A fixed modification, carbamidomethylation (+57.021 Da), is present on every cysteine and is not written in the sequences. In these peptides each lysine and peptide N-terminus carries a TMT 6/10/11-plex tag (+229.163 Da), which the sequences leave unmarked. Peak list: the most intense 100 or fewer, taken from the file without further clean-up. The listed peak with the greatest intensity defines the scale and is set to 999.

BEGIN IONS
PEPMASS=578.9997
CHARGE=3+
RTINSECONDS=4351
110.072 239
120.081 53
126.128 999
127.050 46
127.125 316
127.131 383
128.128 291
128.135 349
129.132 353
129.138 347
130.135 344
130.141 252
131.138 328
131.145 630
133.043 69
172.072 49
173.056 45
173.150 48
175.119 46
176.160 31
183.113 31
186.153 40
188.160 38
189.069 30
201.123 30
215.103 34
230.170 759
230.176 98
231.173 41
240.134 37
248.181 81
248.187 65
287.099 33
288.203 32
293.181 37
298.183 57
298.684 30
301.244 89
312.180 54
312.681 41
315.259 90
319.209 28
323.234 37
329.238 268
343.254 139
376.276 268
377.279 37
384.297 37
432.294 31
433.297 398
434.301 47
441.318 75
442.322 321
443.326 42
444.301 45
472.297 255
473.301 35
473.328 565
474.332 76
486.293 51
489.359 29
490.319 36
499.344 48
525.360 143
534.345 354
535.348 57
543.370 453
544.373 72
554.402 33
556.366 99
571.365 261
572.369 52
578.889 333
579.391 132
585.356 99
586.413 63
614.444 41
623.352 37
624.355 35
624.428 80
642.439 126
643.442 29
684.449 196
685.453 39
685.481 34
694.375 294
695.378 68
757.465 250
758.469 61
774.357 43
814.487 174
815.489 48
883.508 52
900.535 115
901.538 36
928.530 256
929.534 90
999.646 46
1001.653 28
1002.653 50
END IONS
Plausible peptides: {"VITVDGNICTGK": "99%"}
Modifications: only the fixed ones; Elemental formula: C69[13C]8H133N17[15N]2O23S; Calculated monoisotopic mass: 1733.9752 Da; Mass error: +1.2 ppm; Bonds covered: 11 of 11; Protein: NADH dehydrogenase [ubiquinone] 1 alpha subcomplex subunit 10, mitochondrial (NDUFA10, O95299); Residues: 59-70; Organism: Homo sapiens; Observed mass: 1733.977 Da; Residues whose order the peaks leave open: none
Identified fragments:
376.276: y1
433.297: y2
534.345: y3
694.375: y4
329.238: b1
442.322: b2
543.370: b3
642.439: b4
757.465: b5
814.487: b6
928.530: b7
525.360: b3-H2O
624.428: b4-H2O
301.244: a1
614.444: a4
900.535: a7
172.072: int. GN
173.056: int. DG
183.113: int. TV-H2O
201.123: int. TV
215.103: int. VD
287.099: int. DGN
133.043: immonium C(cam)
230.170: intact tag
126.128: reporter
127.125: reporter
127.131: reporter
128.128: reporter
128.135: reporter
129.132: reporter
129.138: reporter
130.135: reporter
130.141: reporter
131.138: reporter
131.145: reporter
231.173: intact tag 13C
377.279: y1 13C
434.301: y2 13C
443.326: b2 13C
535.348: y3 13C
544.373: b3 13C
643.442: b4 13C
695.378: y4 13C
758.469: b5 13C
815.489: b6 13C
901.538: a7 13C
929.534: b7 13C

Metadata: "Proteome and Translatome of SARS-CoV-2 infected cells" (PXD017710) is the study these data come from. The biological source of the sample is Homo sapiens. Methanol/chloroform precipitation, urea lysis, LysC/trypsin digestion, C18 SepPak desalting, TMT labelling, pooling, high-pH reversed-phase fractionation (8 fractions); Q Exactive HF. The sample: run type: fraction series; material: cells; fraction: 6. Protein cleavage by trypsin. For these measurements the instrument was Q Exactive HF and fragmentation was done by HCD.